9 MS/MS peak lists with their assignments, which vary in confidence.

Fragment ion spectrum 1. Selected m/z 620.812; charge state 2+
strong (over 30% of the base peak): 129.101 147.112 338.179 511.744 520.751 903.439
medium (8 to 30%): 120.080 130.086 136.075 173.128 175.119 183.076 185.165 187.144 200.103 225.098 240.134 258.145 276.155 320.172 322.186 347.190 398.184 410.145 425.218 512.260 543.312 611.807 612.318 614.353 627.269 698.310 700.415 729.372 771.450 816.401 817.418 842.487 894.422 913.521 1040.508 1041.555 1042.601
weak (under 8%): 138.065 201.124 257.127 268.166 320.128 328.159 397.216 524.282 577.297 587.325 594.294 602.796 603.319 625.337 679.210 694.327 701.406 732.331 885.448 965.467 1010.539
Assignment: SLHSSDAPVAEK
P(correct): 99%
Bonds covered: 11 of 11
Taxon: Caenorhabditis elegans
Precursor neutral mass: 1239.609 Da
Order not shown by the fragments: none
Assigned peaks: y10++ at 520.75; y9+ at 903.44; b3+ at 338.18; y10-H2O++ at 511.74; y1-H2O+ at 129.10; y1+ at 147.11; y3+ at 347.19; b7+ at 698.31; y8+ at 816.40; a2+ at 173.13; y5+ at 543.31; b3-H2O+ at 320.17; y2-H2O+ at 258.15; y6+ at 614.35; y1-NH3+ at 130.09; precursor-H2O++ at 611.81; y2+ at 276.16; int(HS) at 225.10; b9+ at 894.42; y10+ at 1040.51; b8++ at 398.18; b4+ at 425.22; y7+ at 729.37; b6+ at 627.27; b10+ at 965.47; b2+ at 201.12; y11++ at 577.30; int(APV) at 268.17; y9-H2O+ at 885.45; a4+ at 397.22

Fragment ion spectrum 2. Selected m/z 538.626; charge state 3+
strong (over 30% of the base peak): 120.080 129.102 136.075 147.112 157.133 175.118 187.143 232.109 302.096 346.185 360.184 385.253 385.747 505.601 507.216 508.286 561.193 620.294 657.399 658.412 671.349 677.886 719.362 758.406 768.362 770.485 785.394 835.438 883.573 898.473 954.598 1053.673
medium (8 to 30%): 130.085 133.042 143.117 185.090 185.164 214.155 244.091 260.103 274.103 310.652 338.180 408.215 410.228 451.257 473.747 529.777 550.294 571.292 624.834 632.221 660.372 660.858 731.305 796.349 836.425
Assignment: VC[Carbamidomethyl]D[Carbamidomethyl]EVAIIGSKPLR
P(correct): 40%
Other candidates: VC[Carbamidomethyl]DE[Carbamidomethyl]VAIIGSKPLR (confidence 35%)
These differ only in where the modification sits.
Precursor neutral mass: 1612.856 Da
Assigned peaks under the best match: y6+ at 657.40; y9+ at 954.60; y7+ at 770.49; y1+ at 175.12; y3+ at 385.25; y13+++ at 505.60; y7++ at 385.75; b4+ at 561.19; y8+ at 883.57; a2+ at 232.11; y10+ at 1053.67; y12++ at 677.89; immonium C(cam) at 133.04; b6+ at 731.31; b2+ at 260.10

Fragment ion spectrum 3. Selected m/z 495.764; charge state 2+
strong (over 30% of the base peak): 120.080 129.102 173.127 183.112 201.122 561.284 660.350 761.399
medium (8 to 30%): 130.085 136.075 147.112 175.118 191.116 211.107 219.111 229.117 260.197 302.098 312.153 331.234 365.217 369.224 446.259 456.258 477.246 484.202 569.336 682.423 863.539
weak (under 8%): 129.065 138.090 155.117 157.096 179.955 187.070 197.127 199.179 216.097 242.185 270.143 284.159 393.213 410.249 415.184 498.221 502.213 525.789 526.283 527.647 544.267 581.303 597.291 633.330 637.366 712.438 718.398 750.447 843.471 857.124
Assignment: EVTVDDALK at M+1
P(correct): 99%
Bonds covered: 7 of 8
Taxon: Caenorhabditis elegans
Precursor neutral mass: 989.513 Da (M+1 peak)
Order not shown by the fragments: E1-V2
Assigned peaks: a2+ at 201.12; y5+ at 561.28; y7+ at 761.40; y6+ at 660.35; y1-H2O+ at 129.10; y1+ at 147.11; y1-NH3+ at 130.09; b3-H2O+ at 312.15; int(DDA) at 302.10; y4+ at 446.26; b2-H2O+ at 211.11; y3+ at 331.23; y2+ at 260.20; b2+ at 229.12; int(DDAL) at 415.18; int(DA) at 187.07; y2-H2O+ at 242.19

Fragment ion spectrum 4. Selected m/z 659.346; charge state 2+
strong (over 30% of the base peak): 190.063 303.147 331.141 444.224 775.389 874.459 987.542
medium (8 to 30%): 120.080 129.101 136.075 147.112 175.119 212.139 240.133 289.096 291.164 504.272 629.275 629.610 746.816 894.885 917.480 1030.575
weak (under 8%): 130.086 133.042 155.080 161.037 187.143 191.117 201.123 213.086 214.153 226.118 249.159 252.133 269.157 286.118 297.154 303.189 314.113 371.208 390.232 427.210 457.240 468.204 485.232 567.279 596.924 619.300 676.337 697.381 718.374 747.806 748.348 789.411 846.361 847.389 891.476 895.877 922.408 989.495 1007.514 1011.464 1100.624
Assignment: [Carbamidomethyl]-C[Carbamidomethyl]LLVGVDNVGSK
P(correct): 70%
Precursor neutral mass: 1316.677 Da
Assigned peaks: a2+ at 303.15; b2+ at 331.14; y8+ at 775.39; y10+ at 987.54; y9+ at 874.46; b3+ at 444.22; a1+ at 190.06; y1-H2O+ at 129.10; y5+ at 504.27; y1+ at 147.11; y3+ at 291.16; y6+ at 619.30; immonium C(cam) at 133.04; y7+ at 718.37; y11+ at 1100.62; y1-NH3+ at 130.09; y4+ at 390.23

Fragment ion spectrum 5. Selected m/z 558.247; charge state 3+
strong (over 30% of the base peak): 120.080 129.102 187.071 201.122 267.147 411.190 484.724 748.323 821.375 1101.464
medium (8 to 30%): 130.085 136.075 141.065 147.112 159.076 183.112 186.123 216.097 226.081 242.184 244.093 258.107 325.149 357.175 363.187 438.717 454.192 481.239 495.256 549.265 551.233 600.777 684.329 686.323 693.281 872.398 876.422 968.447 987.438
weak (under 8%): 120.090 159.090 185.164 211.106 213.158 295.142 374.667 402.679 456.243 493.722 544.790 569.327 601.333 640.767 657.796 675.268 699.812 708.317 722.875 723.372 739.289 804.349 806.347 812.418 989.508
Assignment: ADATNVN[Deamidated]NWHWSEK
P(correct): 50%
Other candidates: ADATNVNN[Deamidated]WHWSEK (confidence 45%)
These differ only in where the modification sits.
Taxon: Caenorhabditis elegans
Precursor neutral mass: 1671.719 Da
Assigned peaks under the best match: y1-H2O+ at 129.10; b2+ at 187.07; y8+ at 1101.46; y7-H2O++ at 484.72; y1+ at 147.11; a2+ at 159.08; y4+ at 549.27; y8++ at 551.23; y7-H2O+ at 968.45; y5+ at 686.32; y1-NH3+ at 130.09; y9++ at 600.78; y3+ at 363.19; b3+ at 258.11; y6+ at 872.40; y11++ at 708.32; y7++ at 493.72; immonium W at 159.09; y10++ at 657.80; y11-NH3++ at 699.81

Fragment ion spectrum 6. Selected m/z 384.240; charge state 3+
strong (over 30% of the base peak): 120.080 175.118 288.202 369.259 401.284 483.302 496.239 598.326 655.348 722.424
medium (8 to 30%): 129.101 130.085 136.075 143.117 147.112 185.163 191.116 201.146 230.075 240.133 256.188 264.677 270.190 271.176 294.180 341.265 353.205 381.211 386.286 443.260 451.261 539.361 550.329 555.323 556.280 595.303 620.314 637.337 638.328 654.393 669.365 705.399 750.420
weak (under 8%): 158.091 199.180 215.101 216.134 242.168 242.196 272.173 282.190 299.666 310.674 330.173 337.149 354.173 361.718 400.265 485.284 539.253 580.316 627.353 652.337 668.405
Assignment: unassigned
Precursor neutral mass: 1149.698 Da

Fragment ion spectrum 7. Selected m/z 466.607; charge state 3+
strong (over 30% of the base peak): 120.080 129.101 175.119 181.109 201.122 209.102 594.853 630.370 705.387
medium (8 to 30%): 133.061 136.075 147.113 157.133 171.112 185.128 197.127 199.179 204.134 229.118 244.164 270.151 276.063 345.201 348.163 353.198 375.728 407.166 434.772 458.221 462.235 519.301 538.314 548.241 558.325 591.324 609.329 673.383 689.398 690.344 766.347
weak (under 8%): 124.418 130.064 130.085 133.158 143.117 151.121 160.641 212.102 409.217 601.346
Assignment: HALSTVVAVTSRR at M+1
P(correct): 99%
Bonds covered: 8 of 12
Taxon: Caenorhabditis elegans
Precursor neutral mass: 1396.799 Da (M+1 peak)
Order not shown by the fragments: T5-V6, A8-V9, T10-R12
Assigned peaks: y12++ at 630.37; y11++ at 594.85; b2+ at 209.10; int(LS) at 201.12; y1+ at 175.12; a2+ at 181.11; y10++ at 538.31; int(AL-CO) at 157.13; int(AL) at 185.13; y6+ at 689.40; b6+ at 609.33; y4+ at 519.30; b6-H2O+ at 591.32; int(VA) at 171.11; y6++ at 345.20; y5-NH3+ at 601.35; b4+ at 409.22; int(VA-CO) at 143.12

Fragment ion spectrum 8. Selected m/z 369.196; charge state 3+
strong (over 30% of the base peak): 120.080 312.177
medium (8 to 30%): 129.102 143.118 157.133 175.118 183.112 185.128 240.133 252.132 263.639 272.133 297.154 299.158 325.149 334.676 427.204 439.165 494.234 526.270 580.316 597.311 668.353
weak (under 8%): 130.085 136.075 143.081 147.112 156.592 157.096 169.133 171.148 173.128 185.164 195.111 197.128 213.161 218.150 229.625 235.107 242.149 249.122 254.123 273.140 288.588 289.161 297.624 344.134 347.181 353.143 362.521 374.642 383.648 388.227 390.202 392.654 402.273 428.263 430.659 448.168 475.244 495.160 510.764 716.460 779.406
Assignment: GD[Dehydrated]LGIAAVDHR
P(correct): 85%
Bonds covered: 7 of 10
Taxon: Caenorhabditis elegans
Precursor neutral mass: 1104.566 Da
Order not shown by the fragments: G1-G4
Assigned peaks: y2+ at 312.18; y1+ at 175.12; a3+ at 240.13; b4+ at 325.15; y5+ at 597.31; y3+ at 427.20; a4+ at 297.15; y6++ at 334.68; y4+ at 526.27; y4++ at 263.64; y5++ at 299.16; y2++ at 156.59; int(GIA) at 242.15

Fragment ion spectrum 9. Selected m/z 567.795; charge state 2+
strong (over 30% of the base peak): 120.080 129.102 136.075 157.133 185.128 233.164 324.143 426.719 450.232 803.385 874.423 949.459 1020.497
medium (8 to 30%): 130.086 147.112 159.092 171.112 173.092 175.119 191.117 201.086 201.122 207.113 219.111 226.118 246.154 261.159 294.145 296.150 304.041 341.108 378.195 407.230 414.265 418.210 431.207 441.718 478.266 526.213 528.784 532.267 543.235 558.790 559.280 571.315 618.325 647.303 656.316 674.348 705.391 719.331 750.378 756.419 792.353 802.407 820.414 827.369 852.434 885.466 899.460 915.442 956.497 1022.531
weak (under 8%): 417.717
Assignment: LAEDNLAIM[Oxidation]K at M+1
P(correct): 90%
Bonds covered: 9 of 9
Taxon: Caenorhabditis elegans
Precursor neutral mass: 1133.575 Da (M+1 peak)
Order not shown by the fragments: none
Assigned peaks: a2+ at 157.13; b2+ at 185.13; y8+ at 949.46; y7-NH3+ at 803.39; y1-H2O+ at 129.10; y9+ at 1020.50; y2+ at 294.15; y4+ at 478.27; y1+ at 147.11; y8-CH4SO+ at 885.47; y3+ at 407.23; y9-CH4SO+ at 956.50; y6+ at 705.39; y7+ at 820.41; y1-NH3+ at 130.09; y7-CH4SO+ at 756.42; y7-H2O+ at 802.41; b5+ at 543.24; precursor-NH3++ at 558.79; b6+ at 656.32; y4-CH4SO+ at 414.27; b5-NH3+ at 526.21

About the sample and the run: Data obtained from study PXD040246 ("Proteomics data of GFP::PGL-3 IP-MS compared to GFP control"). The sample was prepared from Caenorhabditis elegans. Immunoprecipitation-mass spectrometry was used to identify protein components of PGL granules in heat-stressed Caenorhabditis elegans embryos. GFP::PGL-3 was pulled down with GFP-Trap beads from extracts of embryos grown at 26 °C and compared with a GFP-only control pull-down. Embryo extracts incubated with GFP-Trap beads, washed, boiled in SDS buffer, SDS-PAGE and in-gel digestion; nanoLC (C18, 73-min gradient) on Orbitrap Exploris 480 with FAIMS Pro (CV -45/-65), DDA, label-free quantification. Enzymatic digestion was performed using trypsin. The measurements used Orbitrap Exploris 480 as the mass spectrometer and HCD for fragmentation.